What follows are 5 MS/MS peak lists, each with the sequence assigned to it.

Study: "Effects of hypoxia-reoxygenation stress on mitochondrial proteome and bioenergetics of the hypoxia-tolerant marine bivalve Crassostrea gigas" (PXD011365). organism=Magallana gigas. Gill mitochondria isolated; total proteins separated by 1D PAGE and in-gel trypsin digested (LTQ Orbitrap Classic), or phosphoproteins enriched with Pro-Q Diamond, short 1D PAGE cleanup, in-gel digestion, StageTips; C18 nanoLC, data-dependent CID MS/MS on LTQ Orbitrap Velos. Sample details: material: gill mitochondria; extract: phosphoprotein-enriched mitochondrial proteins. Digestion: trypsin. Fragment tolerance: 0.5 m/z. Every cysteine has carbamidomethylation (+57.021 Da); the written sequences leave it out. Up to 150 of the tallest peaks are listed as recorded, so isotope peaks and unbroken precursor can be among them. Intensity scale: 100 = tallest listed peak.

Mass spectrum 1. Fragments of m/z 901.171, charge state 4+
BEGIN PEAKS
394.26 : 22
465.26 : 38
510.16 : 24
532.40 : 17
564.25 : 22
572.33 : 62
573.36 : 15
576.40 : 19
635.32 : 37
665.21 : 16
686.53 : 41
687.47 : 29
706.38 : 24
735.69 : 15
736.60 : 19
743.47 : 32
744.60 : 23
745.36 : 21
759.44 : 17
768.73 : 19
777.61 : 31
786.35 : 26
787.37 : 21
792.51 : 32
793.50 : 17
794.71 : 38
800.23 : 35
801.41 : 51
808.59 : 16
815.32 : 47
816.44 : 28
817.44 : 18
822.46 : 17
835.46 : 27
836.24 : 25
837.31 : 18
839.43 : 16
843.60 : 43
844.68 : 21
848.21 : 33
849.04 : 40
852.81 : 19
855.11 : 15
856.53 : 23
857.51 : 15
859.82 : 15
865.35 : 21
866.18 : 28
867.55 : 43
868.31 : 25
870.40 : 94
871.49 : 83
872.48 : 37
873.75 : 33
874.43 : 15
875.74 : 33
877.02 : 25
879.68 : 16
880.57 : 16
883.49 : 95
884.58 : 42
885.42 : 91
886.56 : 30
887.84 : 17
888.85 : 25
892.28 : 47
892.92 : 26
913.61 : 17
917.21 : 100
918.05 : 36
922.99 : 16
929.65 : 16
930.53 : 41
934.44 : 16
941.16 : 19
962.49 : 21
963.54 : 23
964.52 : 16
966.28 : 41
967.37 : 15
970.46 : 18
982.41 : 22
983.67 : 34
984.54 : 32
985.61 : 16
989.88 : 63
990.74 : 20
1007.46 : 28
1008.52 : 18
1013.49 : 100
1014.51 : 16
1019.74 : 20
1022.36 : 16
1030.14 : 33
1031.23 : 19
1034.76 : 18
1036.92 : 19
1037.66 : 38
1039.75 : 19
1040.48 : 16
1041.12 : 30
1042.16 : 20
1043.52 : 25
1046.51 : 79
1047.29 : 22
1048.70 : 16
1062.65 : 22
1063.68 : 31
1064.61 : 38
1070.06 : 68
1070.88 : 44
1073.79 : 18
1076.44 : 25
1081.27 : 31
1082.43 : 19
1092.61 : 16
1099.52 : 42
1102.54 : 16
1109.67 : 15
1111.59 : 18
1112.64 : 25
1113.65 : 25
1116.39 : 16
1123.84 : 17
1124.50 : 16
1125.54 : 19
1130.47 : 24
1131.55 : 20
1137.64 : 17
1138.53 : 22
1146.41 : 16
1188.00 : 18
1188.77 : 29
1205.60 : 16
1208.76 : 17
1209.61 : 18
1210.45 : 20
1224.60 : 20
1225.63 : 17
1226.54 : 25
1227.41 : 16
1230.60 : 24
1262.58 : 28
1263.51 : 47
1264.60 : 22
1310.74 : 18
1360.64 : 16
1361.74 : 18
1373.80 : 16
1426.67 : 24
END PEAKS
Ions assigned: y3 (394.26) | y4 (465.26) | y5 (564.25) | y6 (635.32) | y7 (706.38) | y8 (835.46) | b15²⁺ (867.55) | b16²⁺ (917.21) | b8 or y17²⁺ (934.44) | y9 (982.41) | b18²⁺ or y28³⁺ (1030.14) | b29³⁺ (1070.06) | b19²⁺ (1073.79) | y10 (1111.59) | y20²⁺ (1112.64) | y11 (1226.54) | y11 isotope (1227.41)
Top hit: WIDVHDPATNEVVTRVPESTQDEM[Oxidation]EAAVASCK at M+1 (highly likely)
Modified residues: oxidation on M24; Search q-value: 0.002

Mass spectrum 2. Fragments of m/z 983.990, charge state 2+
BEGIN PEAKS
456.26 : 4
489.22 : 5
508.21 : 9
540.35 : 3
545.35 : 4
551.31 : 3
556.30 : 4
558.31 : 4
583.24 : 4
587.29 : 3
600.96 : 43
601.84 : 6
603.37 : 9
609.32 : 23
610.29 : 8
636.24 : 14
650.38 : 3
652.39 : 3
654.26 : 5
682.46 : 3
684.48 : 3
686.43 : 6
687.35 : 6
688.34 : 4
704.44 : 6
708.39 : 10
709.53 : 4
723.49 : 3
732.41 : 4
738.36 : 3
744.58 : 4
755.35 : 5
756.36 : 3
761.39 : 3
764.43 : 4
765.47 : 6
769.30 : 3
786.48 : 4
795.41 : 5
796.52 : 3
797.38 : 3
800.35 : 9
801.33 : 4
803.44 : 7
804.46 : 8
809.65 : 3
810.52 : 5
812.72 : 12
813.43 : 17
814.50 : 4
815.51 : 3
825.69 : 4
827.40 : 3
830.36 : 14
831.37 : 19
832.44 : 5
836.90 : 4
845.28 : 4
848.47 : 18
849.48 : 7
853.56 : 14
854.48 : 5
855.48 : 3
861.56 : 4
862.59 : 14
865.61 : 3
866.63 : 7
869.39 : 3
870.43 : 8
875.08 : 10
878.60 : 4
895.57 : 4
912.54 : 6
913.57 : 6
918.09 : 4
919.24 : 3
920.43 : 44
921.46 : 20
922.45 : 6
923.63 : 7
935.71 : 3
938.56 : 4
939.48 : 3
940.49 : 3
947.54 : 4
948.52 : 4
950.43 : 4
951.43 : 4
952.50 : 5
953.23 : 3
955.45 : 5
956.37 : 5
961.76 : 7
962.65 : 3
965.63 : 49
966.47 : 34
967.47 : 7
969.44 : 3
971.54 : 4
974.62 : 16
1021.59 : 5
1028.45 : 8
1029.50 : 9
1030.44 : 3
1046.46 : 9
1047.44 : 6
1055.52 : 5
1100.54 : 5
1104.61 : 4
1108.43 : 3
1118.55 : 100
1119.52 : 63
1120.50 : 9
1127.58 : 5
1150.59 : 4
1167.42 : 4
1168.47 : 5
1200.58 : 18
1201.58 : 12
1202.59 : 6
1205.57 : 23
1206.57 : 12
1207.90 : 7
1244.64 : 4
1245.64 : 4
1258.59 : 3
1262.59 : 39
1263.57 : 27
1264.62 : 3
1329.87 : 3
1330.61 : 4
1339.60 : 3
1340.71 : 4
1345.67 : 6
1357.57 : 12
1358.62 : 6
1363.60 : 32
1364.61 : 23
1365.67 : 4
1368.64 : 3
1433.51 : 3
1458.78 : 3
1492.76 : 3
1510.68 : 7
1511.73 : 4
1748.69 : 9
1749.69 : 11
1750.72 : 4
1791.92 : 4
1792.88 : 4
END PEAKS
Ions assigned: b4 (456.26) | y3 (508.21) | b5 (603.37) | y4 (609.32) | y4 isotope (610.29) | b6-NH3 (687.35) | b6-NH3 isotope (688.34) | y5 (708.39) | y5 isotope (709.53) | b7 (761.39) | b8-H2O (830.36) | b8-NH3 (831.37) | b8-NH3 isotope (832.44) | b8 (848.47) | b8 isotope (849.48) | y15-H2O²⁺ (853.56) | y15²⁺ (862.59) | y7 (920.43) | y7 isotope (921.46) | precursor-H2O²⁺ (974.62) | y8 (1021.59) | b10-H2O (1028.45) | b10-NH3 (1029.50) | b10-NH3 isotope (1030.44) | b10 (1046.46) | b10 isotope (1047.44) | y9-H2O (1100.54) | y9 (1118.55) | y9 isotope (1119.52) | y10 (1205.57) | y10 isotope (1206.57) | y11-H2O (1244.64) | b12 (1258.59) | y11 (1262.59) | y11 isotope (1263.57) | b13-H2O (1339.60) | b13-NH3 (1340.71) | y12-H2O (1345.67) | b13 (1357.57) | b13 isotope (1358.62) | y12 (1363.60) | y12 isotope (1364.61) | b14 (1458.78) | y13-H2O (1492.76) | y13 (1510.68) | y13 isotope (1511.73) | b16 (1791.92) | b16 isotope (1792.88)
Top hit: LEVNFTGSPTPDVTWFR at M+1 (almost certain)
Modified residues: none; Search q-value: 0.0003

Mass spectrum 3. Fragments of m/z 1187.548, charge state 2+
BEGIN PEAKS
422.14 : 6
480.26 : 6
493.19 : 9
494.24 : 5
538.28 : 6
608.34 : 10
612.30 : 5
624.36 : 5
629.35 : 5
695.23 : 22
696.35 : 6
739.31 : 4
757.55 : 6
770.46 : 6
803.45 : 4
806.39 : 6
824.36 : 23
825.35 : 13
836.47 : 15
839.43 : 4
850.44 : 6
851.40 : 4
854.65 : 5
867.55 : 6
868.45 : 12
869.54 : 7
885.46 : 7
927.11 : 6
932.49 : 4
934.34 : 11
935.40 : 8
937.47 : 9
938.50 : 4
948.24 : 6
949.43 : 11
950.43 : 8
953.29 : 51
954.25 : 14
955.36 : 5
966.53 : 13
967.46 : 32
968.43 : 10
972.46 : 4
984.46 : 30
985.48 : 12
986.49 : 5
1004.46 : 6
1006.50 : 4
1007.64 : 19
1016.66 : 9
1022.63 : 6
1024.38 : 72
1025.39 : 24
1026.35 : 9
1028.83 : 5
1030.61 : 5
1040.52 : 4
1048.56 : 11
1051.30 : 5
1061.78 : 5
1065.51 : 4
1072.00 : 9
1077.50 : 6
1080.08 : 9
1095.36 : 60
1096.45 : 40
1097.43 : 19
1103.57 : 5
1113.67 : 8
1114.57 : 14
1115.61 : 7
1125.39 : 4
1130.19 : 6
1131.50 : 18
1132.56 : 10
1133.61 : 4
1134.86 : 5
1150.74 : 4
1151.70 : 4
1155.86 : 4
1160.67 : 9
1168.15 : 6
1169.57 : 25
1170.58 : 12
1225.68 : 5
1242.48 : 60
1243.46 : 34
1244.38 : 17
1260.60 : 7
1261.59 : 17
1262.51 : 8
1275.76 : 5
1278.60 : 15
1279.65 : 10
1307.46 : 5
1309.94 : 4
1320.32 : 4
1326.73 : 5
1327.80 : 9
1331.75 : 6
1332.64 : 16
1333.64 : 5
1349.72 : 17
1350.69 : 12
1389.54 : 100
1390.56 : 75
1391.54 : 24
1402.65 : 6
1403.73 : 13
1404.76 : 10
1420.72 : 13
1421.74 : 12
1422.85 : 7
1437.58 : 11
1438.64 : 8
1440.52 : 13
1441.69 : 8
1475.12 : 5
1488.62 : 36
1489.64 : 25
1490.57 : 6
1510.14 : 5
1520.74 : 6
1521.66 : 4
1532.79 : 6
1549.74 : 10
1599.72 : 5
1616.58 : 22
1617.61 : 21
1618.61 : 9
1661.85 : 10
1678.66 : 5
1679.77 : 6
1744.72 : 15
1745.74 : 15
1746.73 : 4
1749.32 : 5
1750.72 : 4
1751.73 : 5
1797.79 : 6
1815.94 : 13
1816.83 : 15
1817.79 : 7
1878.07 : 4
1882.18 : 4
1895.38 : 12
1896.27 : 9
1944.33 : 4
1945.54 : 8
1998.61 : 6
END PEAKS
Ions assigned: y3 (422.14) | y4 (493.19) | y5 (608.34) | b6-NH3 (612.30) | b6 (629.35) | y6 (695.23) | y6 isotope (696.35) | b7-H2O (739.31) | y7 (824.36) | y7 isotope (825.35) | b8-NH3 (868.45) | b8-NH3 isotope (869.54) | b8 (885.46) | y8 (953.29) | y8 isotope (954.25) | b9-H2O (966.53) | b9-NH3 (967.46) | b9-NH3 isotope (968.43) | y17²⁺ (972.46) | b9 (984.46) | b9 isotope (985.48) | y9 (1024.38) | y9 isotope (1025.39) | y19²⁺ (1080.08) | y10 (1095.36) | y10 isotope (1096.45) | a10 (1103.57) | b10-NH3 (1114.57) | b10-NH3 isotope (1115.61) | b10 (1131.50) | b10 isotope (1132.56) | y11 (1242.48) | y11 isotope (1243.46) | b11-H2O (1260.60) | b11-NH3 (1261.59) | b11-NH3 isotope (1262.51) | b11 (1278.60) | b11 isotope (1279.65) | b12-NH3 (1332.64) | b12-NH3 isotope (1333.64) | b12 (1349.72) | b12 isotope (1350.69) | y12 (1389.54) | y12 isotope (1390.56) | b13-H2O (1402.65) | b13-NH3 (1403.73) | b13-NH3 isotope (1404.76) | b13 (1420.72) | b13 isotope (1421.74) | y13 (1488.62) | y13 isotope (1489.64) | b14-NH3 (1532.79) | b14 (1549.74) | y14-NH3 (1599.72) | y14 (1616.58) | y14 isotope (1617.61) | y15 (1744.72) | y15 isotope (1745.74) | y16-H2O (1797.79)
Top hit: ITNTQAQQVFFAAEESDACSR at M+1 (almost certain)
Modified residues: only the fixed ones; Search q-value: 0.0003

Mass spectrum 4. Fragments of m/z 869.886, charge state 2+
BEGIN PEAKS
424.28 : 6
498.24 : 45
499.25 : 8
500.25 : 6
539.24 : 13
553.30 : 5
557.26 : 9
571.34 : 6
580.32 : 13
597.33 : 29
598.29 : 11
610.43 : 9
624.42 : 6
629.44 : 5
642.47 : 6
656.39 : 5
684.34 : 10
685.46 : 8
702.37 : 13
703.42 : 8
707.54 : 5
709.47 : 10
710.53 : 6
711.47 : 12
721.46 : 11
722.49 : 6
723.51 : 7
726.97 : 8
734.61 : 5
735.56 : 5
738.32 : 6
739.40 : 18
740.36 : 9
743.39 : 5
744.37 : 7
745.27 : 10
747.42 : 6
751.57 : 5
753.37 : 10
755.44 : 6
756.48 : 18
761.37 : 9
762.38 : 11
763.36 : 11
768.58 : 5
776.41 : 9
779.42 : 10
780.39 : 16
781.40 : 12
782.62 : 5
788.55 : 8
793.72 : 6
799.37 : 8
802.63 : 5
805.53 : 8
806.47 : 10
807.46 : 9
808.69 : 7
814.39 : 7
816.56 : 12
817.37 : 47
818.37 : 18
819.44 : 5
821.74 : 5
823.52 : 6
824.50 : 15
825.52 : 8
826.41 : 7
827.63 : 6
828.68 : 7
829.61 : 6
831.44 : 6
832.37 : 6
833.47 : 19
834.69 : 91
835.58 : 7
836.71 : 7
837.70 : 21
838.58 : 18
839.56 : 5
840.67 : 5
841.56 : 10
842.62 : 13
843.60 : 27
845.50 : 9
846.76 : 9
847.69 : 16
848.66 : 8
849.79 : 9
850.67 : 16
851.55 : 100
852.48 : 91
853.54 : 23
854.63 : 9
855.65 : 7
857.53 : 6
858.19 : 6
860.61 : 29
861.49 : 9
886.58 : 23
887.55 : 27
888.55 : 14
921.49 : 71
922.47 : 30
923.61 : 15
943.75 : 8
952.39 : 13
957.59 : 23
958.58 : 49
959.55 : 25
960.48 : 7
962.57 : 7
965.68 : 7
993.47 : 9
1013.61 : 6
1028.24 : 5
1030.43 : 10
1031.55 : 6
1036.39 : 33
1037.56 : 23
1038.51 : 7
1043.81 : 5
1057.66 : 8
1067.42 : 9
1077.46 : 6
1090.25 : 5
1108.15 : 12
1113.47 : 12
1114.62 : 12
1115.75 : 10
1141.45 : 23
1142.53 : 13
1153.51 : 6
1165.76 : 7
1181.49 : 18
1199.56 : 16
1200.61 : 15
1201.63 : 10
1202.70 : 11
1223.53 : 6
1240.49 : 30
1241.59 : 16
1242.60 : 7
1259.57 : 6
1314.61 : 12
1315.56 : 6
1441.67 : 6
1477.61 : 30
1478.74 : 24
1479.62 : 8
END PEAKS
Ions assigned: b3 (424.28) | y3 (498.24) | y3 isotope (499.25) | b4 (539.24) | y4 (597.33) | y4 isotope (598.29) | b5-H2O (684.34) | b5 (702.37) | y11²⁺ (739.40) | b6-H2O (799.37) | b6 (817.37) | b6 isotope (818.37) | y6 (824.50) | y6 isotope (825.52) | precursor-H2O²⁺ (860.61) | y7 (921.49) | y7 isotope (922.47) | y8 (1036.39) | y8 isotope (1037.56) | b9 (1141.45) | b9 isotope (1142.53) | y9-H2O (1181.49) | y9 (1199.56) | y9 isotope (1200.61) | b10-NH3 (1223.53) | b10 (1240.49) | b10 isotope (1241.59) | y10 (1314.61) | y10 isotope (1315.56) | y11 (1477.61) | y11 isotope (1478.74)
Top hit: LM[Oxidation]YDYDPNLVYCR at M+1 (almost certain)
Modified residues: oxidation on M2; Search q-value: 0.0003

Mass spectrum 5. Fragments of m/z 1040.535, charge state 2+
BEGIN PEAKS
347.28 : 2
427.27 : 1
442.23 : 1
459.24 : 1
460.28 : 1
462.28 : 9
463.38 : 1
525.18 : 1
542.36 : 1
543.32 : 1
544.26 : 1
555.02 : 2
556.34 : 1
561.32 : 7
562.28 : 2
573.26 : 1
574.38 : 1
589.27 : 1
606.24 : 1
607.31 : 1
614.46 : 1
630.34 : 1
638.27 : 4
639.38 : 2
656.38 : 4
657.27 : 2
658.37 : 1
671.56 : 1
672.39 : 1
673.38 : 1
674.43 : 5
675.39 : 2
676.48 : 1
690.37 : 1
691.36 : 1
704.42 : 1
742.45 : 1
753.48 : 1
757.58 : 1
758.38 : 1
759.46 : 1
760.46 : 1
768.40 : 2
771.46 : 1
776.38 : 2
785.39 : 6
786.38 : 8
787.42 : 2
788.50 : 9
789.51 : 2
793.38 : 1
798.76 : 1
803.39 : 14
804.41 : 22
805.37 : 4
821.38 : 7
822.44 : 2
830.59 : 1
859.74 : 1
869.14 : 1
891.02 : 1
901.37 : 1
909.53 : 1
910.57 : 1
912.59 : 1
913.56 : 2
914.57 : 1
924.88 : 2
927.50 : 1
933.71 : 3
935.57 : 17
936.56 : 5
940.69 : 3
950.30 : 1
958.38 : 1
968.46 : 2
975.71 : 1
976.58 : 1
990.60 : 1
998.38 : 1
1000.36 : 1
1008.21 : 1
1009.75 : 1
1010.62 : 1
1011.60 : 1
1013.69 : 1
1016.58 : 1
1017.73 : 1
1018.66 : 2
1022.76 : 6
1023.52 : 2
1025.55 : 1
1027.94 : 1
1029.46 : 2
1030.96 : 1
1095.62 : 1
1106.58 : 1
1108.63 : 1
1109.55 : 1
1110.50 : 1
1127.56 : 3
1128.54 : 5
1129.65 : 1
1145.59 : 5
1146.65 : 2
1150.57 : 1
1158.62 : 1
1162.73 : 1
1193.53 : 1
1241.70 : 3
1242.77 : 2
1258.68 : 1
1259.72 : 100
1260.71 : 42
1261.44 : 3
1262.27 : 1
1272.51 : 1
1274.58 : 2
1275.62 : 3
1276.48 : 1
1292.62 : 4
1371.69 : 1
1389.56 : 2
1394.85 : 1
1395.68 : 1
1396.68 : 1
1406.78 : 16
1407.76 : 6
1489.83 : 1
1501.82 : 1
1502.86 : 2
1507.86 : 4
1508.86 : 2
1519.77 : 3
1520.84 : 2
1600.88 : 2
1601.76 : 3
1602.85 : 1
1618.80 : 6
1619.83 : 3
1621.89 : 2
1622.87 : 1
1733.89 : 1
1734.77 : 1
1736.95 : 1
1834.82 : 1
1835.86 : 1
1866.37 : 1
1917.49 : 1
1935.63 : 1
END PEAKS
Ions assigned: y4 (462.28) | y4 isotope (463.38) | y5 (561.32) | y5 isotope (562.28) | y6 (674.43) | y6 isotope (675.39) | y7 (788.50) | y7 isotope (789.51) | b7-H2O (803.39) | b7-NH3 (804.41) | b7-NH3 isotope (805.37) | b7 (821.38) | b7 isotope (822.44) | y16²⁺ (933.71) | y8 (935.57) | y8 isotope (936.56) | b10-H2O (1127.56) | b10-NH3 (1128.54) | b10-NH3 isotope (1129.65) | b10 (1145.59) | b10 isotope (1146.65) | y11-H2O (1241.70) | y11-H2O isotope (1242.77) | y11 (1259.72) | y11 isotope (1260.71) | b11-H2O (1274.58) | b11-NH3 (1275.62) | b11-NH3 isotope (1276.48) | b11 (1292.62) | y12 (1406.78) | y12 isotope (1407.76) | y13 (1507.86) | y13 isotope (1508.86) | b13 (1519.77) | b13 isotope (1520.84) | b14-H2O (1600.88) | b14-NH3 (1601.76) | b14-NH3 isotope (1602.85) | b14 (1618.80) | b14 isotope (1619.83)
Top hit: TLEDNTFPQVFNIVN[Deamidated]TVK (highly likely); or TLEDNTFPQVFN[Deamidated]IVNTVK (less likely)
Too few site-determining ions to place the modification firmly.
Modified residues: deamidation on N15; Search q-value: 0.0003